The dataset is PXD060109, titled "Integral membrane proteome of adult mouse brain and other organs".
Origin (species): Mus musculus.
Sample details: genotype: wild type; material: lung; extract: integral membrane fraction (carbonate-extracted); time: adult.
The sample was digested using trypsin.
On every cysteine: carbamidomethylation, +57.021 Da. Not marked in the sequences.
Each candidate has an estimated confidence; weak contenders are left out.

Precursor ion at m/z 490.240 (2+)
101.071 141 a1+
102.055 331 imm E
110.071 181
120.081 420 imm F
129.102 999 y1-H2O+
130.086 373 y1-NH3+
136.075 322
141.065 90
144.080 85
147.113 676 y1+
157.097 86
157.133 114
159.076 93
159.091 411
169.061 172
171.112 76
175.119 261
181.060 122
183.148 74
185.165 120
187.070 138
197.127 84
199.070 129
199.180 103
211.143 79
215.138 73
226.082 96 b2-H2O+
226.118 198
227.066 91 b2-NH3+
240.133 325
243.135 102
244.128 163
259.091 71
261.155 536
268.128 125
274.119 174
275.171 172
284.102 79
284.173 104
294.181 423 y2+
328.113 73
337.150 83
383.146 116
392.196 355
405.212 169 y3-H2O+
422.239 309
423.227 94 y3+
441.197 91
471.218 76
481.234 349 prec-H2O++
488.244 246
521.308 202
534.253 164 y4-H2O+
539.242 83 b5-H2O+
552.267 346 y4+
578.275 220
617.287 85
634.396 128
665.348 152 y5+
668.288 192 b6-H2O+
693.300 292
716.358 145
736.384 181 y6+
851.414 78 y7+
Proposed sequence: QDALEEFK (99%)
Modifications: none
Theoretical neutral mass: 978.4658 Da
Matched intensity: 42%
Bond coverage: 7 of 7
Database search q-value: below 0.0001
Source protein: Phospholipid-transporting ATPase ABCA3 (Abca3, Q8R420)
Protein's organism: Mus musculus
Stretches of unproven order: none
Further peaks fit a co-eluting peptide: VGAENVAIVEPSER/3 at m/z 490.59, with 157.097: b2+ | 175.119: y1+ | 471.218: b5+ | 488.244: y4+ | 617.287: y5+ | 716.358: y6+